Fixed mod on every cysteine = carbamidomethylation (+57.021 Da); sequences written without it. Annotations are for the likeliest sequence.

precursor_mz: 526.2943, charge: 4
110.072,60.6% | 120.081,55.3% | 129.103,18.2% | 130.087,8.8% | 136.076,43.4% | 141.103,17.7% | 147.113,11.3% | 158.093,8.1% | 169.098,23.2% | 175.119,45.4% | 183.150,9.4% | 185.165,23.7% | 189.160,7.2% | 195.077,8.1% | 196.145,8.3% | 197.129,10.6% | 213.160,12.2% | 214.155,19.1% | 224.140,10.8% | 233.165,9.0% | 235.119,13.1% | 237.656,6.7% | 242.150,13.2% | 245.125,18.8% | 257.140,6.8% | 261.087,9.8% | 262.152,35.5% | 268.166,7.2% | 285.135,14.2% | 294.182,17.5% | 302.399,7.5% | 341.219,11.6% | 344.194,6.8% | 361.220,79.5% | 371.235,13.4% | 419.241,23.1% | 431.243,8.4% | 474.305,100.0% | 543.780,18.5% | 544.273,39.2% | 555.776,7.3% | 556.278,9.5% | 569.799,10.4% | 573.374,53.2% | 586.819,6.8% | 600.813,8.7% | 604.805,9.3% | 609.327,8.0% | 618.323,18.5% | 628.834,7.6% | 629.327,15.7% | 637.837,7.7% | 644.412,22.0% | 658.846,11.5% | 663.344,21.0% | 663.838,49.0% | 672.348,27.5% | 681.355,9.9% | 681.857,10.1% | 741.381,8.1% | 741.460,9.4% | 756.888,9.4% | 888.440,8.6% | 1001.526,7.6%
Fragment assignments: 175.119 (y1 +R), 262.152 (y2 +S), 361.220 (y3 +V), 474.305 (y4 +L), 237.656 (y4^2), 573.374 (y5 +V), 644.412 (y6 +A), 741.460 (y7 +P), 371.235 (y7^2), 242.150 (b2 +QL), 341.219 (b3 +V), 609.327 (b11^2), 637.837 (b12^2 +G), 681.355 (b13^2 +S), 158.093 (y1-NH3), 245.125 (y2-NH3), 344.194 (y3-NH3), 224.140 (b2-H2O), 543.780 (b10-H2O^2), 544.273 (b10-NH3^2), 600.813 (b11-NH3^2), 628.834 (b12-H2O^2), 629.327 (b12-NH3^2), 672.348 (b13-H2O^2), 756.888 (b15-NH3^2), 214.155 (a2), 141.103 (internal PA-CO), 169.098 (internal PA), 185.165 (internal LV-CO), 213.160 (internal LV), 257.140 (internal FH-CO), 268.166 (internal PAV), 285.135 (internal FH), 110.072 (Imm-H), 120.081 (Imm-F), 681.857 (b13^2 13C)
Candidates, best first:
- QLVFHIGHGDLGSPAVLVSR | 99%
Theoretical neutral mass: 2101.1433 Da; Error: +2.3 ppm; Bonds covered: 11 of 19; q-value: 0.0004; From protein: GDH/6PGL endoplasmic bifunctional protein (H6PD, O95479); Neutral mass: 2101.148 Da; Residues the ladder does not order: Q1-L2, F4-L11

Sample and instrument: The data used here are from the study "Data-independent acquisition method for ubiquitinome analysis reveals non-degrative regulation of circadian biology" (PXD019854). Taxonomy: Homo sapiens. Experimental condition: strain: U2OS; material: cells; treatment: MG132 (proteasome inhibitor); dose: 10 µM; time: 4 h; medium: DMEM with 10% fetal bovine serum; extract: diGly (K-ε-GG) antibody enrichment; fraction: pool P2. Enzymatic digestion was performed using trypsin. The measurements used Q Exactive as the mass spectrometer and HCD for fragmentation.